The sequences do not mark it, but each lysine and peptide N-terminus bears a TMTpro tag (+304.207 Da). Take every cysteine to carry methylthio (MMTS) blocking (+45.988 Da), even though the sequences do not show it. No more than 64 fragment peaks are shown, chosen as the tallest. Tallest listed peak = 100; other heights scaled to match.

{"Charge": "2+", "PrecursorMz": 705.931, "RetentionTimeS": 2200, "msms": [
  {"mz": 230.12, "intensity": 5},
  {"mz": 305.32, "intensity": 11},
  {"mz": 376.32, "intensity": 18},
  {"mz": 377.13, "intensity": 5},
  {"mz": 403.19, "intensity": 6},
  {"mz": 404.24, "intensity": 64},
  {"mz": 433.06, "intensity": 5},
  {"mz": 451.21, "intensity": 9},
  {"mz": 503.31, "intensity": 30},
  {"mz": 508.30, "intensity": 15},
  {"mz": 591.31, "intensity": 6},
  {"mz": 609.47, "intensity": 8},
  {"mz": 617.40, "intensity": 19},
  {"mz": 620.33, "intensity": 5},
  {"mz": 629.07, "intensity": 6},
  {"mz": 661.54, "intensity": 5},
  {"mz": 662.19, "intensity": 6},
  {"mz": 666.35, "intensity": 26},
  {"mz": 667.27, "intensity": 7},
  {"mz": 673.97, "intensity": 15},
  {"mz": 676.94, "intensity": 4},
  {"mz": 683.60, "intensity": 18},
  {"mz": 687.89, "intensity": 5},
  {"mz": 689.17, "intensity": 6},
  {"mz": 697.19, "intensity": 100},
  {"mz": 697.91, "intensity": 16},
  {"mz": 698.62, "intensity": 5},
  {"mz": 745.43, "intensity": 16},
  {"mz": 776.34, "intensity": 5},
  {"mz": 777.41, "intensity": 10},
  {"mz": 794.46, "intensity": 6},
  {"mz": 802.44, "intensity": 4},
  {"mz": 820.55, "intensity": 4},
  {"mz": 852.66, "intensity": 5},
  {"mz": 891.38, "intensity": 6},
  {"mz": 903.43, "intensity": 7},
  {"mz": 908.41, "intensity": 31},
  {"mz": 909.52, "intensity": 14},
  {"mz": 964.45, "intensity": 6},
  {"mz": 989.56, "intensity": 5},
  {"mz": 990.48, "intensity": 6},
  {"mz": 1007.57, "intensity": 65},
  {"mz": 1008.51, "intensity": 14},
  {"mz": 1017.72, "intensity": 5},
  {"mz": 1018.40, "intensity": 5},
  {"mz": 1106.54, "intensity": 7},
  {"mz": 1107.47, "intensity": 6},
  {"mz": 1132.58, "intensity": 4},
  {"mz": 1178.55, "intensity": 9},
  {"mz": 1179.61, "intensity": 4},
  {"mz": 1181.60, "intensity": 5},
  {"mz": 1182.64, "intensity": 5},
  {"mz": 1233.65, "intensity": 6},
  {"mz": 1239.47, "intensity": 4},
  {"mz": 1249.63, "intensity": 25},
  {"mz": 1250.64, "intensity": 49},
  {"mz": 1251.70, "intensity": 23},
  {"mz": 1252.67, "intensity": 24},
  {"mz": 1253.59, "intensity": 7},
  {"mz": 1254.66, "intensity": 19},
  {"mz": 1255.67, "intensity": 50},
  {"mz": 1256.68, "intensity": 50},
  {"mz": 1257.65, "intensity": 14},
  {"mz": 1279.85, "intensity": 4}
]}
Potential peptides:
#1 VVNQGTGK | 99%
Modifications: only the fixed ones | Share of listed intensity explained: 53% | Bond coverage: 7 of 7 | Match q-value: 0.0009 | From protein: Zinc finger CCHC domain-containing protein 17 (ZCCHC17, Q9NP64) | Protein positions: 89-96 | Organism: Homo sapiens | Order taken from the database: none
Ions assigned: 451.21 y1 | 508.30 y2 | 609.47 y3 | 666.35 y4 | 794.46 y5 | 908.41 y6 | 1007.57 y7 | 404.24 b1 | 503.31 b2 | 617.40 b3 | 745.43 b4 | 802.44 b5 | 903.43 b6 | 591.31 y3-H2O | 776.34 y5-H2O | 777.41 y5-NH3 | 891.38 y6-NH3 | 989.56 y7-H2O | 990.48 y7-NH3 | 376.32 a1 | 697.19 parent-H2O++ | 697.91 parent-NH3++ | 667.27 y4 M+1 | 909.52 y6 M+1 | 1008.51 y7 M+1

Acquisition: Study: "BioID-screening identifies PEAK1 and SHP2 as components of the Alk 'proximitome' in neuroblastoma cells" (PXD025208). Sample species: Homo sapiens. Recorded for this sample: strain: neuroblastoma cell line expressing inducible ALK-BirA*; material: cells; extract: streptavidin pull-down of biotinylated proteins. Digestion enzyme: trypsin. The peptide ions were fragmented by CID; the mass spectrometer was Orbitrap Fusion Lumos. The fragment scans are low resolution (about ±0.5 m/z).